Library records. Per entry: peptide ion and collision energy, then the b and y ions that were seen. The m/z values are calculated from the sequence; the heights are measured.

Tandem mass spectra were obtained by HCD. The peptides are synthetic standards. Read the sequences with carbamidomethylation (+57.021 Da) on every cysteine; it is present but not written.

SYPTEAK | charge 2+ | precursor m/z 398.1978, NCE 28
147.1128 2 y1
218.1499 9 y2
251.1026 11 b2
273.1501 40 y5 2+
347.1925 5 y3
448.2402 10 y4
545.2930 100 y5

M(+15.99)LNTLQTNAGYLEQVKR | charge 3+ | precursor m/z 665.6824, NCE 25
175.1190 7 y1
261.1267 48 b2
303.2139 4 y2
330.1954 1 y5 2+
375.1697 16 b3
386.7374 4 y6 2+
402.2823 2 y3
468.2691 3 y7 2+
476.2173 12 b4
496.7798 7 y8 2+
530.3409 6 y4
532.2984 6 y9 2+
589.3198 10 y10 2+
639.8437 34 y11 2+
659.3835 12 y5
703.8730 50 y12 2+
717.3600 3 b6
760.4150 38 y13 2+
772.4676 11 y6
810.9388 43 y14 2+
818.4077 1 b7
867.9603 100 y15 2+
924.5023 9 y16 2+
935.5309 3 y7
992.5524 9 y8
1060.5092 2 b10
1063.5895 4 y9
1177.6324 2 y10
1278.6801 3 y11

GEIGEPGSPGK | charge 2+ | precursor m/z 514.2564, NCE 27
187.0713 30 b2
204.1343 2 y2
271.6503 3 y6 2+
300.1554 25 b3
301.1870 25 y3
357.1768 5 b4
388.2191 3 y4
421.2243 22 y9 2+
445.2405 3 y5
486.2195 10 b5
542.2933 100 y6
671.3359 9 y7
727.3257 5 b8
728.3574 76 y8
841.4414 21 y9

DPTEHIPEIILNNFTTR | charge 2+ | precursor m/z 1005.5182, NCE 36
175.1190 6 y1
213.0870 4 b2
276.1666 2 y2
314.1347 5 b3
377.2143 1 y3
443.1772 7 b4
524.2827 2 y4
580.2361 38 b5
638.3256 3 y5
693.3203 10 b6
752.3686 2 y6
865.4526 5 y7
978.5367 4 y8
1032.4996 1 b9
1091.6207 6 y9
1220.6633 3 y10
1317.7162 100 y11
1430.8002 9 y12
1567.8591 2 y13

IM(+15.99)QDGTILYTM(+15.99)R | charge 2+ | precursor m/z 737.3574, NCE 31
175.1190 15 y1
261.1267 100 b2
322.1544 11 y2
423.2020 59 y3
504.2122 9 b4
561.2337 4 b5
586.2654 76 y4
662.2814 7 b6
680.8154 7 y11 2+
699.3494 93 y5
775.3655 4 b7
812.4335 43 y6
913.4811 20 y7
970.5026 52 y8
1085.5295 22 y9
1213.5881 87 y10
1360.6235 2 y11

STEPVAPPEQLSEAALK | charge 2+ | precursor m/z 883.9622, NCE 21
318.1296 3 b3
415.1823 1 b4
514.2507 8 b5
585.2878 57 b6
591.8219 26 y11 2+
627.3405 5 y12 2+
682.3406 2 b7
725.4010 92 y14 2+
789.9223 10 y15 2+
1085.5837 4 y10
1182.6365 100 y11
1253.6736 14 y12
1352.7421 2 y13
1449.7948 5 y14

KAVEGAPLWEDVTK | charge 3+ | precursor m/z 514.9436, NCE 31
147.1128 6 y1
248.1605 10 y2
278.6581 3 b6 2+
299.2078 2 b3
327.1845 5 b7 2+
347.2289 6 y3
389.1925 4 y6 2+
428.2504 1 b4
462.2558 13 y4
485.2718 12 b5
494.2609 23 y8 2+
556.3090 100 b6
591.2985 30 y5
653.3617 5 b7
766.4457 23 b8
777.3777 64 y6
890.4618 14 y7
952.5251 2 b9
987.5146 6 y8

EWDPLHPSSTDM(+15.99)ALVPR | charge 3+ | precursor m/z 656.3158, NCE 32
175.1190 33 y1
186.1237 2 y3 2+
242.6657 2 y4 2+
272.1717 85 y2
316.1292 4 b2
351.7020 9 y6 2+
371.2401 79 y3
431.1561 2 b3
484.3242 100 y4
555.3613 96 y5
595.2977 21 y11 2+
663.8271 21 y12 2+
702.3967 19 y6
720.3692 5 y13 2+
768.8956 38 y14 2+
778.3519 3 b6
817.4236 17 y7
826.4091 23 y15 2+
918.4713 5 y8
919.4487 4 y16 2+
1005.5034 7 y9
1092.5354 7 y10
1189.5881 49 y11
1265.5433 2 b11

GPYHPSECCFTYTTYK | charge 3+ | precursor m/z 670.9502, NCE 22
147.1128 6 y1
155.0815 3 b2
310.1761 5 y2
338.1711 3 y5 2+
384.6692 4 b7 2+
388.6949 9 y6 2+
411.2238 6 y3
455.2037 18 b4
462.2291 11 y7 2+
464.6845 23 b8 2+
512.2715 16 y4
542.2444 15 y8 2+
544.6998 47 b9 2+
552.2565 2 b5
618.2341 40 b10 2+
622.2598 17 y9 2+
639.2885 8 b6
668.7579 27 b11 2+
675.3348 53 y5
750.2896 5 b12 2+
768.3311 19 b7
776.3825 100 y6
778.8234 31 y12 2+
800.8134 4 b13 2+
851.3372 2 b14 2+
923.4509 60 y7
928.3618 18 b8
928.8846 6 y14 2+
1083.4816 23 y8
1088.3925 18 b9
1235.4608 7 b10
1243.5122 3 y9

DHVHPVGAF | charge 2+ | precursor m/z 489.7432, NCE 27
166.0863 81 y1
237.1234 16 y2
253.0931 26 b2
293.6403 3 b5 2+
294.1448 8 y3
343.1745 10 b6 2+
352.1616 17 b3
371.6852 61 b7 2+
393.2133 20 y4
407.2037 57 b8 2+
432.2298 7 y8 2+
489.2205 69 b4
490.2660 100 y5
586.2732 4 b5
627.3250 7 y6
685.3416 24 b6
726.3933 13 y7
742.3631 22 b7
813.4002 38 b8

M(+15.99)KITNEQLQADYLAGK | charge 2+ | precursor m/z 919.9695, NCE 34
147.1128 24 y1
204.1343 78 y2
275.1714 100 y3
276.1376 85 b2
388.2554 40 y4
389.2217 66 b3
487.7524 3 b8 2+
490.2694 12 b4
551.3188 50 y5
551.7817 3 b9 2+
587.3002 9 b10 2+
604.3123 7 b5
644.8137 10 b11 2+
666.3457 26 y6
726.3454 3 b12 2+
733.3549 7 b6
737.3828 34 y7
846.4518 3 y15 2+
861.4135 10 b7
865.4414 28 y8
974.4976 9 b8
978.5255 21 y9
1102.5562 4 b9
1106.5841 11 y10
1235.6266 9 y11
1288.6201 8 b11
1349.6696 10 y12
1450.7173 22 y13
1451.6835 18 b12
1563.8013 8 y14

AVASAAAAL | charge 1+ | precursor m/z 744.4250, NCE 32
132.1019 3 y1
171.1128 41 b2
203.1390 16 y2
242.1499 48 b3
274.1761 6 y3
329.1819 30 b4
345.2133 5 y4
400.2191 64 b5
416.2504 2 y5
471.2562 100 b6
503.2824 2 y6
542.2933 62 b7
613.3304 11 b8

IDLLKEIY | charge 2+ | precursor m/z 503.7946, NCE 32
182.0812 93 y1
229.1183 100 b2
295.1652 15 y2
342.2024 43 b3
389.7391 9 y6 2+
455.2864 13 b4
552.3028 65 y4
665.3868 42 y5
712.4240 89 b6
778.4709 43 y6
825.5081 15 b7
893.4979 55 y7

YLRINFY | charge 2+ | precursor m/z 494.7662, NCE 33
182.0812 77 y1
277.1547 4 b2
329.1496 20 y2
330.6950 7 b5 2+
404.2292 2 b6 2+
433.2558 18 b3
546.3398 8 b4
660.3828 100 b5
712.3777 37 y5
807.4512 37 b6
825.4617 21 y6